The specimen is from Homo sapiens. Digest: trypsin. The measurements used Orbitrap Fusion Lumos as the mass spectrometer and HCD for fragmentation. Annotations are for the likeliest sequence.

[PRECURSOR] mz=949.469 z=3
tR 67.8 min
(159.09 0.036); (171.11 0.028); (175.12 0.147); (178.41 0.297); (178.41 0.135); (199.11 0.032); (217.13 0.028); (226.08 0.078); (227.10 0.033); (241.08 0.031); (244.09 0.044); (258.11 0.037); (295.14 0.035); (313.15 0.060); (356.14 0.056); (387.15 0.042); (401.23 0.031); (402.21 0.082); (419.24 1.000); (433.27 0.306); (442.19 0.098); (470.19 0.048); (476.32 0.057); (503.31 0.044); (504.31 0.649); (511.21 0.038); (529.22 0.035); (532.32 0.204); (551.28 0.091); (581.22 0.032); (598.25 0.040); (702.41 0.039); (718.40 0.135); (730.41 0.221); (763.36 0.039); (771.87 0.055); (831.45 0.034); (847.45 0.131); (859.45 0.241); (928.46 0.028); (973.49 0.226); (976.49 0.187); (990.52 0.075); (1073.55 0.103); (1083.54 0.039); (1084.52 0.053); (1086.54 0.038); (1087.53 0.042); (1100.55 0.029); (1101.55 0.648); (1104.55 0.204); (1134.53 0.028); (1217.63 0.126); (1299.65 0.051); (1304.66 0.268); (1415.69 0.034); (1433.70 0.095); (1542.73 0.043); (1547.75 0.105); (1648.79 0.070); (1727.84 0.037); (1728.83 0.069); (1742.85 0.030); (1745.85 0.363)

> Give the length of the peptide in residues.
21 residues.

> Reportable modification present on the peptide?
Yes. Mods: a TMTpro tag on the N-terminus.

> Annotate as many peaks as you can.
419.24 = y3, 504.31 = b2, 1101.55 = b7, 1745.85 = y14, 433.27 = b1, 1304.66 = y10, 859.45 = b5, 973.49 = b6, 730.41 = b4, 532.32 = y4, 1104.55 = y8, 976.49 = y7, 175.12 = y1, 718.40 = y5, 847.45 = y6, 1217.63 = y9, 1547.75 = y12, 1073.55 = a7, 442.19 = internal PTNE, 1433.70 = y11, 402.21 = y3-NH3, 226.08 = internal EN-H2O, 1648.79 = y13, 1728.83 = y14-NH3, 313.15 = internal PTN, 476.32 = a2, 356.14 = internal PEE, 1084.52 = b7-NH3, 1299.65 = b9, 470.19 = internal PEEN, 244.09 = internal EN, 1542.73 = b11, 387.15 = internal QEE, 1087.53 = y8-NH3, 598.25 = internal PEENQ, 702.41 = a4, 1083.54 = b7-H2O, 1086.54 = y8-H2O, 1727.84 = y14-H2O, 258.11 = internal QE, 159.09 = immonium W, 529.22 = internal PTNES, 295.14 = internal PTN-H2O, 831.45 = a5, 1415.69 = y11-H2O, 227.10 = internal PE, 199.11 = internal PT, 401.23 = y3-H2O, 1742.85 = b13, 928.46 = y15-H2O^2, 171.11 = internal PT-CO

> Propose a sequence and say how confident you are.
1) (+304.21)-QAPEENQPTNESLQEEWIPFR - almost certain

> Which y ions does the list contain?
y1, y3, y4, y5, y6, y7, y8, y9, y10, y11, y12, y13 and y14.

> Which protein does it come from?
Platelet-activating factor acetylhydrolase 2, cytoplasmic (PAFAH2, Q99487), residues 149 to 169.